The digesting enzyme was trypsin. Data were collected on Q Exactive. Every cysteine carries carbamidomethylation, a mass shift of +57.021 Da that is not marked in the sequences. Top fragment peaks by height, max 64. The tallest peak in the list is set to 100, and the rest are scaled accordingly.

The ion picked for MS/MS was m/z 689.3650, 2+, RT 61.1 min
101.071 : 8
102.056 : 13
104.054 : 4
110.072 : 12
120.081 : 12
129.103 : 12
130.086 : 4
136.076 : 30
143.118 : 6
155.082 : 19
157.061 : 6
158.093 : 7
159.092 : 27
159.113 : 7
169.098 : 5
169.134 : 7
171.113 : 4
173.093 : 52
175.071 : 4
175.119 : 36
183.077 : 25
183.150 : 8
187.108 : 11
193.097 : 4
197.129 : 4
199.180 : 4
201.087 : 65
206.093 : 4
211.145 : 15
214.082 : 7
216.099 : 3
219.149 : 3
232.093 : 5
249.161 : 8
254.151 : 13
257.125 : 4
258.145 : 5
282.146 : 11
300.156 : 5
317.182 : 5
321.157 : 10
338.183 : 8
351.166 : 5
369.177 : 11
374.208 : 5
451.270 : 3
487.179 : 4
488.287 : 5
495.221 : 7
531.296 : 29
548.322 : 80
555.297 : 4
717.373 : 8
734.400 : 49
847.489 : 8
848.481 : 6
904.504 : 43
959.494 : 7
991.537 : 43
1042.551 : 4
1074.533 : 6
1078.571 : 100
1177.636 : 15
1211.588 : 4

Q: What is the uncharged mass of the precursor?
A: 1376.715 Da, obtained as 2 × (m/z − 1.00728).

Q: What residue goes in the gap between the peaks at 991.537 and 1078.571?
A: The gap comes to 87.034. The residue that fits is serine (S), residue mass 87.032.

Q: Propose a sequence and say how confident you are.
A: EAVSSGLWPLYR (99%)

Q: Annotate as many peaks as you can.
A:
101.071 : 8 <n/a>
102.056 : 13 <a1>
104.054 : 4 <n/a>
110.072 : 12 <n/a>
120.081 : 12 <n/a>
129.103 : 12 <n/a>
130.086 : 4 <n/a>
136.076 : 30 <Imm-Y>
143.118 : 6 <internal-AV-CO>
155.082 : 19 <n/a>
157.061 : 6 <internal-SS-H2O>
158.093 : 7 <y1-NH3>
159.092 : 27 <Imm-W>
159.113 : 7 <internal-VS-CO>
169.098 : 5 <internal-VS-H2O>
169.134 : 7 <n/a>
171.113 : 4 <internal-AV>
173.093 : 52 <a2>
175.071 : 4 <internal-SS>
175.119 : 36 <y1>
183.077 : 25 <b2-H2O>
183.150 : 8 <internal-PL-CO>
187.108 : 11 <internal-VS>
193.097 : 4 <n/a>
197.129 : 4 <n/a>
199.180 : 4 <n/a>
201.087 : 65 <b2>
206.093 : 4 <n/a>
211.145 : 15 <internal-PL>
214.082 : 7 <internal-SSG-H2O>
216.099 : 3 <n/a>
219.149 : 3 <n/a>
232.093 : 5 <internal-SSG>
249.161 : 8 <n/a>
254.151 : 13 <n/a>
257.125 : 4 <n/a>
258.145 : 5 <internal-AVS>
282.146 : 11 <b3-H2O>
300.156 : 5 <b3>
317.182 : 5 <n/a>
321.157 : 10 <y2-NH3>
338.183 : 8 <y2>
351.166 : 5 <n/a>
369.177 : 11 <b4-H2O>
374.208 : 5 <internal-PLY>
451.270 : 3 <y3>
487.179 : 4 <n/a>
488.287 : 5 <n/a>
495.221 : 7 <n/a>
531.296 : 29 <y4-NH3>
548.322 : 80 <y4>
555.297 : 4 <n/a>
717.373 : 8 <y5-NH3>
734.400 : 49 <y5>
847.489 : 8 <y6>
848.481 : 6 <n/a>
904.504 : 43 <y7>
959.494 : 7 <n/a>
991.537 : 43 <y8>
1042.551 : 4 <n/a>
1074.533 : 6 <n/a>
1078.571 : 100 <y9>
1177.636 : 15 <y10>
1211.588 : 4 <n/a>

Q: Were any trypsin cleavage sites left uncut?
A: No missed cleavages.

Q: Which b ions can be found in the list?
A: b2 and b3.